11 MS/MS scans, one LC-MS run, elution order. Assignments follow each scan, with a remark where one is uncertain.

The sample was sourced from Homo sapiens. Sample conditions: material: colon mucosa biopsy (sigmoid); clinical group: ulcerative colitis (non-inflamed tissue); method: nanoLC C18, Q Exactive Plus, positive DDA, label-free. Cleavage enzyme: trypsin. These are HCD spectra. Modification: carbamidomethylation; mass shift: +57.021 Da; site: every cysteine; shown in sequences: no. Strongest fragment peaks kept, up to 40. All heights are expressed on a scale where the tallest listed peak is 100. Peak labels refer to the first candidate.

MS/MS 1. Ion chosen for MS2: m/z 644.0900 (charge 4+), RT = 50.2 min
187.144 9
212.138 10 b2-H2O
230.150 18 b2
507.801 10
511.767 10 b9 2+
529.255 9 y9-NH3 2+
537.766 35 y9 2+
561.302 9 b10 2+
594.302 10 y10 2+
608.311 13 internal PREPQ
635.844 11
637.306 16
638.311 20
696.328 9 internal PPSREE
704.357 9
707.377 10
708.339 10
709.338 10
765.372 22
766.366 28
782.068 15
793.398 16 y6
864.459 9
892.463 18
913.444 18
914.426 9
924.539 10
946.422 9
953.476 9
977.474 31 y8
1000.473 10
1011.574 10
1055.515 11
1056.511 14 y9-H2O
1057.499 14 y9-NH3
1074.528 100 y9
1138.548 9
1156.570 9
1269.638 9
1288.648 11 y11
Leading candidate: TKGQPREPQVYTLPPSREEMTK with an M+1 precursor
Posterior probability: 90%
Bonds covered: 8 of 21

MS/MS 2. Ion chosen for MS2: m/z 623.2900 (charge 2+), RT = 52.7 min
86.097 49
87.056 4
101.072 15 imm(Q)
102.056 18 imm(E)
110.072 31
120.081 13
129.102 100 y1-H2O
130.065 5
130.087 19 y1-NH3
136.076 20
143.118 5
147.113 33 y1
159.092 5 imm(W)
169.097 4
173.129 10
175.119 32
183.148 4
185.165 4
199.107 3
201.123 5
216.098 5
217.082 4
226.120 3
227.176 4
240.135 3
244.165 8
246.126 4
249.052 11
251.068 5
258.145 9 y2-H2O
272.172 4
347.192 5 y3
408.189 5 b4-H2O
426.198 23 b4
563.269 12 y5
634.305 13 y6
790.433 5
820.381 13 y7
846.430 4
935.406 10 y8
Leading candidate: [Gln->pyro-Glu]-QAKDWASEAEK
Posterior probability: 99%
Precursor error: -1.5 ppm; Bonds covered: 6 of 10

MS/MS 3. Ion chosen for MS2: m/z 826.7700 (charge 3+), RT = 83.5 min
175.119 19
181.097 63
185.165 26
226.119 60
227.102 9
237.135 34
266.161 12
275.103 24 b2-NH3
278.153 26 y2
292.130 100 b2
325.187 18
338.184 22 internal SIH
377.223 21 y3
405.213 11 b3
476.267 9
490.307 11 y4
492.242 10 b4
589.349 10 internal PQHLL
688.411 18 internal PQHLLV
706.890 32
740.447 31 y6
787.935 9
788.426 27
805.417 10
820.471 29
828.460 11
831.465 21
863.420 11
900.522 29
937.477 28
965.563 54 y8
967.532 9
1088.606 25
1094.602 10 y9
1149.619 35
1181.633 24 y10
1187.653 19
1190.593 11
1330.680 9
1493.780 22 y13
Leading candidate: YQLSIHKNPNTSEPQHLLVMK with an M+1 precursor
Posterior probability: 55%
Other candidates: YQLSIHKN[Deamidated]PNTSEPQHLLVMK (confidence 35%)
A deamidated peptide is hard to tell from a heavier isotope of the unmodified one.

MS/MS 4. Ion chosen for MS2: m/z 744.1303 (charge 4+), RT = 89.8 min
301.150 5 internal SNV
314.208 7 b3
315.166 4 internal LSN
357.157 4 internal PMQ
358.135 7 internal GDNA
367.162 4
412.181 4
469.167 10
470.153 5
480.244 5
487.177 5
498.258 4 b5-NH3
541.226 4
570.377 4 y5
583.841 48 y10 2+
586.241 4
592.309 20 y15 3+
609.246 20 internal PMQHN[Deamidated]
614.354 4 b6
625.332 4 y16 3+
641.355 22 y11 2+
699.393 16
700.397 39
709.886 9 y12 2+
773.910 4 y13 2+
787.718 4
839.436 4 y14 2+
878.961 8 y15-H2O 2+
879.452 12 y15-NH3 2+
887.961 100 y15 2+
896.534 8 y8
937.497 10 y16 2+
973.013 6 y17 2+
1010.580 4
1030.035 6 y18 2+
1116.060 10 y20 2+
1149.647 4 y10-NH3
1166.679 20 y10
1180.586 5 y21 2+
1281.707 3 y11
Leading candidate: SLLSNVEGDNAVPMQHN[Deamidated]NRPTQPLKGR
Posterior probability: 98%
Precursor error: +1.2 ppm; Bonds covered: 14 of 26

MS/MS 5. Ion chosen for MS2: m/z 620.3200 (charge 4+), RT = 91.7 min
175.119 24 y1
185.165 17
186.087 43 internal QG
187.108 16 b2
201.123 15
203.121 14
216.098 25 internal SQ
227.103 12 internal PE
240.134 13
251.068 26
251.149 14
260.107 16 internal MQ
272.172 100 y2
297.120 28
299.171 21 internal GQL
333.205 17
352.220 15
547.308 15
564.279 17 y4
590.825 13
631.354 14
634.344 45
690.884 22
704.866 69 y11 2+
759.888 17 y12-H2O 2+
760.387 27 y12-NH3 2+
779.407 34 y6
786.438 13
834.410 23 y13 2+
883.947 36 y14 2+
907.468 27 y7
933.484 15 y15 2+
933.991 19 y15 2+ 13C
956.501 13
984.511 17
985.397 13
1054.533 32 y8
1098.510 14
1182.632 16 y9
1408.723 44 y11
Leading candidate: VSQGQLVVMQPEKFQSKYEPR
Posterior probability: 90%
Precursor error: -9.2 ppm; Bonds covered: 12 of 20

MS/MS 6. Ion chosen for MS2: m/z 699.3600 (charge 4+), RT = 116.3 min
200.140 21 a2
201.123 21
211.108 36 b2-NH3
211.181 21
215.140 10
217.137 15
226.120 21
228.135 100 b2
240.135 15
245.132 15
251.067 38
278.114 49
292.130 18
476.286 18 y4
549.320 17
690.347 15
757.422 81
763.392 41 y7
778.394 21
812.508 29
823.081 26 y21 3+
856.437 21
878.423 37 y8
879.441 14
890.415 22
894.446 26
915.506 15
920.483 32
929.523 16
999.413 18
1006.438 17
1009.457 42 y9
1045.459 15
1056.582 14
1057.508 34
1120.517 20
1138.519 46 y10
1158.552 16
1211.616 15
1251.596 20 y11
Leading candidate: LNVTEQEKIDKLMIEMDGTENKSK with an M+1 precursor
Posterior probability: 90%
Bonds covered: 8 of 23

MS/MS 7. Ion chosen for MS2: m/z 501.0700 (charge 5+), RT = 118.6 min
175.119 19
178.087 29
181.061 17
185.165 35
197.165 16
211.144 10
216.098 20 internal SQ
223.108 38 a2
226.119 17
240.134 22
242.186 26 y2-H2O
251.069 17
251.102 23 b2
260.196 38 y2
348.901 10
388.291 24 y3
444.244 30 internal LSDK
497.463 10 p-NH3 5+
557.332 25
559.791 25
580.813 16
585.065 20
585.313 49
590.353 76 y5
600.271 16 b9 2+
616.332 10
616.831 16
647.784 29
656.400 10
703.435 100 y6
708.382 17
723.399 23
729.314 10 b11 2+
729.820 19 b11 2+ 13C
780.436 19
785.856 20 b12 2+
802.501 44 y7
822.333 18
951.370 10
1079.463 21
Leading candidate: YSQKEDRYEEEIKVLSDKLK with an M+1 precursor
Posterior probability: 90%
Bonds covered: 9 of 19

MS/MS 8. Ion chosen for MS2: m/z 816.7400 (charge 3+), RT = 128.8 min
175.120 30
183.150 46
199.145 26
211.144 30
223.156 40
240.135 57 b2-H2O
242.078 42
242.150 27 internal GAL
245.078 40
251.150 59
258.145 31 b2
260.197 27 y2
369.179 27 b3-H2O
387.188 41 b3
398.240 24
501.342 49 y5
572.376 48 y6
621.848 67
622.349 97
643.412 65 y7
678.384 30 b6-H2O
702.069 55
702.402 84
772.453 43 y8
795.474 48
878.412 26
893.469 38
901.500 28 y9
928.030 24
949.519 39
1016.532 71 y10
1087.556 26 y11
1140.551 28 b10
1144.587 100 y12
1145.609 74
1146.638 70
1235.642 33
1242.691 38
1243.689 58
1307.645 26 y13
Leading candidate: EKEPIVDNTNYGADEEAAGALLK with an M+1 precursor
Posterior probability: 90%
Bonds covered: 12 of 22

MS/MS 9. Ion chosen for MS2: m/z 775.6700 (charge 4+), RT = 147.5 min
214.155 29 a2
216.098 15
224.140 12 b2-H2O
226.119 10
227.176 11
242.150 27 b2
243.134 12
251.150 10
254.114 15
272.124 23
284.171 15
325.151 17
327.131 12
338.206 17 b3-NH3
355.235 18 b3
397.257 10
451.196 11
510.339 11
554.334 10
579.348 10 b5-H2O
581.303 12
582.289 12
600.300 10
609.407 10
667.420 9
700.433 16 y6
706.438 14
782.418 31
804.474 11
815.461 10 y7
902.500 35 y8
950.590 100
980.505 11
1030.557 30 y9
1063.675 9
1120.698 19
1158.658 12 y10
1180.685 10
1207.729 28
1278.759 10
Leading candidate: QLLLESQSQLDAAKSEAQKQSDELALVR with an M+1 precursor
Posterior probability: 80%
Other candidates: QLLLESQSQLDAAKSEAQ[Deamidated]KQSDELALVR (confidence 10%)

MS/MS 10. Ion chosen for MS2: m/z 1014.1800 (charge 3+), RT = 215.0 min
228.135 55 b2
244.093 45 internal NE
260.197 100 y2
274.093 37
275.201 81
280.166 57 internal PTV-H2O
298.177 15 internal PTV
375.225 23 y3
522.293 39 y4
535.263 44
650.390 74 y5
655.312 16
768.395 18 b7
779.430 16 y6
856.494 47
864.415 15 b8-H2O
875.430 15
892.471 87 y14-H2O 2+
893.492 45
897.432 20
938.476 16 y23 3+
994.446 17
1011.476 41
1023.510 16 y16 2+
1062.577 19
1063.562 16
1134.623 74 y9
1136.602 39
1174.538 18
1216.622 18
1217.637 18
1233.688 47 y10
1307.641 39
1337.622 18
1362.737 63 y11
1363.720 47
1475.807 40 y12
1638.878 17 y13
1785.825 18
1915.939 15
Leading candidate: NIPTVNENLEN[Deamidated]YYLEVNQLEKFDIK
Posterior probability: 80%
Other candidates: NIPTVNENLENYYLEVNQLEKFDIK with an M+1 precursor (confidence 10%)
A deamidated peptide is hard to tell from a heavier isotope of the unmodified one.

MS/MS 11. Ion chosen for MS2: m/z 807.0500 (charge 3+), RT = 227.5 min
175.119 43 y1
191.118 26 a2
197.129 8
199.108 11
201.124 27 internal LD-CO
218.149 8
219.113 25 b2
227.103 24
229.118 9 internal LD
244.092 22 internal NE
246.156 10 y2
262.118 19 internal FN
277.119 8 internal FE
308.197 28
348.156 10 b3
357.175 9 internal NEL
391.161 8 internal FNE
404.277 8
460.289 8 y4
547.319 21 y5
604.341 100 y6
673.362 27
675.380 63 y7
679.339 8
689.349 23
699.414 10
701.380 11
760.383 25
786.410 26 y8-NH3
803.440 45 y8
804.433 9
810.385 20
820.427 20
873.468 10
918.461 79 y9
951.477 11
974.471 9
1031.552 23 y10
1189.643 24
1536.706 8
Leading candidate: AFEYNMQIFNELDQAGSTLAR with an M+1 precursor
Posterior probability: 30%
Other candidates: AFEYN[Deamidated]MQIFNELDQAGSTLAR (confidence 20%); AFEYNMQIFN[Deamidated]ELDQAGSTLAR (confidence 20%); AFEYNMQ[Deamidated]IFNELDQAGSTLAR (confidence 15%)